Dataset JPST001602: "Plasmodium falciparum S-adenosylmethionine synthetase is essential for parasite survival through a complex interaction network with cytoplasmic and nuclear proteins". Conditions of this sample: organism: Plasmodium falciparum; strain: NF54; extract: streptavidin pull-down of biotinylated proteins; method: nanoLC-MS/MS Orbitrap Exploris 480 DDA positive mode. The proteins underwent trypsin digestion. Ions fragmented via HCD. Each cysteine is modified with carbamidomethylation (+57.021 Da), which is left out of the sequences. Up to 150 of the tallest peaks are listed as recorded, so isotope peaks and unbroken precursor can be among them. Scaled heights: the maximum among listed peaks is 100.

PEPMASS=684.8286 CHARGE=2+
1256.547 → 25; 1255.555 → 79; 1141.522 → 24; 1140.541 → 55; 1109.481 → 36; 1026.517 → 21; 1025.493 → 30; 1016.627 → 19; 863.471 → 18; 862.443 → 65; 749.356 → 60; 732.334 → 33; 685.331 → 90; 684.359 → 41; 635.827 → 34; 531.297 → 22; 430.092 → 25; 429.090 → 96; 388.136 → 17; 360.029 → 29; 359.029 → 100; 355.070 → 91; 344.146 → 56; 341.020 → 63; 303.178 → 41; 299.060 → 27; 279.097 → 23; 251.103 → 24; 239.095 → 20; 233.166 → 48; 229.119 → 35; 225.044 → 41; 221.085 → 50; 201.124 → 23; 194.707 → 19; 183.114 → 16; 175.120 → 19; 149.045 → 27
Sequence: IDDYLW(diox)VEQR
Match confidence: highly likely, 90%
Not ruled out: n/a
Formula: C61H89N15O21
Precursor error: +5.0 ppm
Share of listed intensity explained: 34%
Peak identities: 175.120 -> y1, 303.178 -> y2, 531.297 -> y4, 749.356 -> y5, 862.443 -> y6, 1025.493 -> y7, 1140.541 -> y8, 1255.555 -> y9, 229.119 -> b2, 344.146 -> b3, 732.334 -> y5-NH3, 201.124 -> a2